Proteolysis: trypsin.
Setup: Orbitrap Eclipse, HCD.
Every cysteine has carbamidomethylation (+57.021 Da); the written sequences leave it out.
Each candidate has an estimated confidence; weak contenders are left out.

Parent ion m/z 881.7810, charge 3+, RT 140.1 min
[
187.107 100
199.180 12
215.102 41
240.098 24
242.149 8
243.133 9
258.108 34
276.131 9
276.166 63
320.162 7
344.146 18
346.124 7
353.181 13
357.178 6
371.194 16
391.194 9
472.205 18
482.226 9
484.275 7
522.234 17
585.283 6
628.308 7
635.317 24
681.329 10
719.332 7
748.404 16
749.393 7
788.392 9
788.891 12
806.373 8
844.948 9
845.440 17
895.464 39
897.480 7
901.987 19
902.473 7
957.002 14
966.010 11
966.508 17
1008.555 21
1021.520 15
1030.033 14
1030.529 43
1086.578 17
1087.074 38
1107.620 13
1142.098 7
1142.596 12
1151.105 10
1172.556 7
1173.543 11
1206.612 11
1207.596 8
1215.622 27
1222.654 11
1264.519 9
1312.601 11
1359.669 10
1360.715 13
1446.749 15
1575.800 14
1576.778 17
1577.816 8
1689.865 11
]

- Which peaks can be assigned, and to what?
  187.107 = a2, 215.102 = b2, 240.098 = int(EQ-H2O), 242.149 = int(QL), 243.133 = int(LE), 258.108 = int(EQ), 276.166 = y2, 344.146 = b3, 353.181 = int(EQL-H2O), 357.178 = int(VEQ), 371.194 = int(EQL), 391.194 = y3, 472.205 = b4, 484.275 = int(LEQL), 522.234 = y4, 585.283 = b5, 635.317 = y5, 748.404 = y6, 788.392 = y13++, 788.891 = y13++ isotope, 844.948 = y14++, 895.464 = y7, 957.002 = y16-NH3++, 1008.555 = y8, 1021.520 = y17-NH3++, 1030.033 = y17++, 1086.578 = y18++, 1087.074 = y18++ isotope, 1107.620 = y9, 1142.098 = y19-NH3++, 1142.596 = y19-NH3++ isotope, 1206.612 = y20-NH3++, 1222.654 = y10, 1446.749 = y12, 1575.800 = y13

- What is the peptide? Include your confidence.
  DVEQLEQLIESHDVIFLLMDTR 99%

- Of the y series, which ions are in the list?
  y2, y3, y4, y5, y6, y7, y8, y9, y10, y12, y13, y14, y17 and y18.

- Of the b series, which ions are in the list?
  b2, b3, b4 and b5.